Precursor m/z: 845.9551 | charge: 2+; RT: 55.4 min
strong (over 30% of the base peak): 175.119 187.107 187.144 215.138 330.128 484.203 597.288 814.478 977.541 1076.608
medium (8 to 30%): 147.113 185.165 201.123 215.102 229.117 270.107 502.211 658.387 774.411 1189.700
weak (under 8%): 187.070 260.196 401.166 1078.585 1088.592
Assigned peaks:
147.113: y1
260.196: y2
658.387: y6
814.478: y8
977.541: y9
1076.608: y10
1189.700: y11
215.102: b2
330.128: b3
401.166: b4
502.211: b5
484.203: b5-H2O
597.288: b6-H2O
187.107: a2
187.070: DA internal
187.144: TI-CO internal
215.138: TI internal
Best candidate: DVDATIVYGVNQGVLK
P(correct): 0.99
PTMs: none; Elemental formula: C75H123N19O25; Precursor mass error: +1.1 ppm; Bond coverage: 10 of 15; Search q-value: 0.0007; Observed mass: 1689.896 Da

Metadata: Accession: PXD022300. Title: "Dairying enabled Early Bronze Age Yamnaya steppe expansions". Ancient dental calculus from individuals of the western Eurasian steppe, from the Eneolithic to the Late Bronze Age, was analysed by shotgun palaeoproteomics. The aim was to detect dietary milk proteins and their animal source, and to test whether dairying began at the start of the Early Bronze Age. Each run is one individual's calculus extract. Sample conditions: organism: Homo sapiens; material: dental calculus (ancient). Proteins were subjected to digestion with trypsin. Instrument = Q Exactive HF.